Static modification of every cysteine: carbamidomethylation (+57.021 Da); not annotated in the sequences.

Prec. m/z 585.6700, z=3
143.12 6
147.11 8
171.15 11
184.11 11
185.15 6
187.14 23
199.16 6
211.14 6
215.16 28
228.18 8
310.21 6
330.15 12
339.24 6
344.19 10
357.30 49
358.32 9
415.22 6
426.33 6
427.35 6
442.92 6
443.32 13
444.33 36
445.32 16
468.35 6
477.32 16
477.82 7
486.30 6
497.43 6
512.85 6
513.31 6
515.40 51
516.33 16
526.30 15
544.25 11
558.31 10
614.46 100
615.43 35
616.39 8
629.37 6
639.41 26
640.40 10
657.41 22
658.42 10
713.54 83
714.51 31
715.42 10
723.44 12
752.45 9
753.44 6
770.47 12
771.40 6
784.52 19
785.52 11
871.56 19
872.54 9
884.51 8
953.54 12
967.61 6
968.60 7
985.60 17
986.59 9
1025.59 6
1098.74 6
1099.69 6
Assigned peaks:
y1 +K: 147.11
y3 +PL: 357.30
y4 +S: 444.33
y5 +A: 515.40
y6 +V: 614.46
y7 +V: 713.54
y8 +A: 784.52
y9 +S: 871.56
y10 +N: 985.60
y11 +L: 1098.74
b2 +IT: 215.16
b4 +ID: 443.32
b5 +D: 558.31
b6 +V: 657.41
b7 +L: 770.47
b8 +N: 884.51
b8^2+: 442.92
b9^2+ +S: 486.30
y3-18: 339.24
y4-18: 426.33
y5-18: 497.43
y10-18: 967.61
y10-17: 968.60
b3-18: 310.21
b6-18: 639.41
b7-18: 752.45
b9-18: 953.54
b9-18^2+: 477.32
b10-17: 1025.59
b10-18^2+: 512.85
a2: 187.14
a6: 629.37
y3 iso1: 358.32
y5 iso1: 516.33
y6 iso1: 615.43
b6-18 iso1: 640.40
b6 iso1: 658.42
b7 iso1: 771.40
y8 iso1: 785.52
y9 iso1: 872.54
y10 iso1: 986.59
Sequences that fit:
#1 ITIDDVLNSAVVASPLK	99%
Chemical formula: C78H135N19O26; Precursor error: +3.2 ppm; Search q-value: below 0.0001; Order not fixed by the main ion series: I1-T2, I3-D4, P15-L16

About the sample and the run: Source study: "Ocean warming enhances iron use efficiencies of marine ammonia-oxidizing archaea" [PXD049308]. Material from Nitrosopumilus maritimus SCM1 was analysed. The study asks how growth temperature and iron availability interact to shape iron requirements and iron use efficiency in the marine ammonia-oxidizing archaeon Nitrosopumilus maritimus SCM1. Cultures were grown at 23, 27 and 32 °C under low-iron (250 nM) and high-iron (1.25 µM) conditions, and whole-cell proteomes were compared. The digest was prepared with trypsin. Run on Orbitrap Fusion. Low-resolution MS/MS; allow 0.5 m/z on fragment masses.